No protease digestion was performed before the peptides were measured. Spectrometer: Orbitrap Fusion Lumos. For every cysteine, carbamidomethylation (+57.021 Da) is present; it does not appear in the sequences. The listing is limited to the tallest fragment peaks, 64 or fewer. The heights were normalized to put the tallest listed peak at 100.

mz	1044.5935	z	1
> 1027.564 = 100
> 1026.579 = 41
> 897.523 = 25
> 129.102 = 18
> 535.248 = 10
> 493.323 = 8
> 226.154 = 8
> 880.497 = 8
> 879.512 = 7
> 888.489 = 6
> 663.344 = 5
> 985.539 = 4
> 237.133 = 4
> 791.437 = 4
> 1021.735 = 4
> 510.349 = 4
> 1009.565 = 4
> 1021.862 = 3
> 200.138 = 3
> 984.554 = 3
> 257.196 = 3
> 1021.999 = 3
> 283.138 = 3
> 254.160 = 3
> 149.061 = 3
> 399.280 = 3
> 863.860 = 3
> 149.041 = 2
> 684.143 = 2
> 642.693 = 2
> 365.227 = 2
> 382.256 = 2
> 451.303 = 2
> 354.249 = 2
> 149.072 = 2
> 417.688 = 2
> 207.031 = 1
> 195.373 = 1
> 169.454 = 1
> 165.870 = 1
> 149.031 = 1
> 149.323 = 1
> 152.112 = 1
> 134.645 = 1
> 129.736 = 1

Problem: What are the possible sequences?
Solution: RPKKPGQSF - 0.99

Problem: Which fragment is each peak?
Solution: y5 535.248; y6 663.344; y7 791.437; y8 888.489; b2 254.160; b3 382.256; b4 510.349; b8 879.512; b4-NH3 493.323; precursor-H2O 1026.579; precursor-NH3 1027.564; int. PK 226.154; int. KK 257.196; int. PGQ 283.138; int. PKK 354.249; int. PKKP 451.303

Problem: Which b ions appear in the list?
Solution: b2, b3, b4 and b8.

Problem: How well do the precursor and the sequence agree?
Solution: That is an error of -1.3 ppm, since the calculated m/z is 1044.5949.

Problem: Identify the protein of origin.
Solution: U2 snRNP-associated SURP motif-containing protein (U2SURP, O15042, Homo sapiens), residues 863 to 871.

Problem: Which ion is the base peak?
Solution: The peak at m/z 1027.564 is precursor-NH3: the whole peptide after loss of ammonia.